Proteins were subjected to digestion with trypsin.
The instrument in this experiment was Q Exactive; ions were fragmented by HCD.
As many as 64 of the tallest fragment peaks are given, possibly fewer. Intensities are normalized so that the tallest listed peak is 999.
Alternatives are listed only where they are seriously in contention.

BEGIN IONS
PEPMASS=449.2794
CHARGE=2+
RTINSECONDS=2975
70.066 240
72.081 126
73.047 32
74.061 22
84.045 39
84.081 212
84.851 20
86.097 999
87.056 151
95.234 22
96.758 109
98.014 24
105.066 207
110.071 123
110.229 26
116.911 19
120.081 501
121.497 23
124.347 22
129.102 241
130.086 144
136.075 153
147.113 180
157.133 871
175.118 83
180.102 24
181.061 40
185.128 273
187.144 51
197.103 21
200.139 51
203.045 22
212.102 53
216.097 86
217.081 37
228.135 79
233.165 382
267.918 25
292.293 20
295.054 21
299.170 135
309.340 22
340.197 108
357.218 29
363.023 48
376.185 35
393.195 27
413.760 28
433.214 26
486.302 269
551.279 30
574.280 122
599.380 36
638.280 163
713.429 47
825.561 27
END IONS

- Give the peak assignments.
  y1 at 147.113, y4 at 486.302, y5 at 599.380, y6 at 713.429, y6++ at 357.218, y7++ at 413.760, b2 at 185.128, b3 at 299.170, y1-H2O at 129.102, y1-NH3 at 130.086, a2 at 157.133, int LN-CO at 200.139, int PN at 212.102, int LN at 228.135, int PNK at 340.197, Imm-P at 70.066, Imm-K-NH3 at 84.081, Imm-L/I at 86.097, Imm-N at 87.056

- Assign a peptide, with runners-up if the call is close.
  ALNLPNKK
Match probability: 95%

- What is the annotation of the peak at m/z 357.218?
  m/z 357.218 is y6++: the last 6 residues (NLPNKK), charge 2+.

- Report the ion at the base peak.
  The annotation at m/z 86.097 is Imm-L/I, which stands for the immonium ion of leucine or isoleucine.

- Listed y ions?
  y1, y4, y5, y6 and y7.